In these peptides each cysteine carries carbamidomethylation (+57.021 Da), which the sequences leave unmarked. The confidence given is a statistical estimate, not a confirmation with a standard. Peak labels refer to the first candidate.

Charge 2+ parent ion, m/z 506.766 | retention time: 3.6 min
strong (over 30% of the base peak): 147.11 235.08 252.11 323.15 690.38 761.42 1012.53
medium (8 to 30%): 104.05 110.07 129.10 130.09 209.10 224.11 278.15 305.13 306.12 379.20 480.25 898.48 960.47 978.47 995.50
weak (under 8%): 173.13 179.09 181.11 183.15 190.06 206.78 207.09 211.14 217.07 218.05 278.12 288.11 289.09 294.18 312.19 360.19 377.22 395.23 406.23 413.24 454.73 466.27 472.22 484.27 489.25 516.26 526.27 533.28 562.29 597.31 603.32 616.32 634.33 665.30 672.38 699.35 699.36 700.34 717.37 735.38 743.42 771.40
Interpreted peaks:
y1 +K	147.11
y2 +M	278.15
y3 +T	379.20
y4 +T	480.25
y6 +PI	690.38
y7 +A	761.42
y8 +H	898.48
b2 +NH	252.11
b3 +A	323.15
b5 +PI	533.28
b6 +T	634.33
b7 +T	735.38
y1-H2O	129.10
y1-NH3	130.09
y6-H2O	672.38
y7-H2O	743.42
b2-NH3	235.08
b3-H2O	305.13
b3-NH3	306.12
b5-NH3	516.26
b6-H2O	616.32
b7-H2O	717.37
a2	224.11
prec	1012.53
internal HA-CO	181.11
internal PI-CO	183.15
internal HA	209.10
internal PI	211.14
internal PIT-H2O	294.18
internal PIT	312.19
internal PITT	413.24
M immonium	104.05
H immonium	110.07
Hits:
1) NHAPITTMK (confidence 99%)
Modifications: none | Molecular formula: C43H73N13O13S | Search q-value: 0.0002 | Neutral mass: 1011.517 Da

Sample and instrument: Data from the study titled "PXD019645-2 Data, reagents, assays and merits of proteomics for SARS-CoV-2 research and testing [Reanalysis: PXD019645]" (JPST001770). The proteins were cleaved with trypsin. Instrument of acquisition: Orbitrap Fusion Lumos.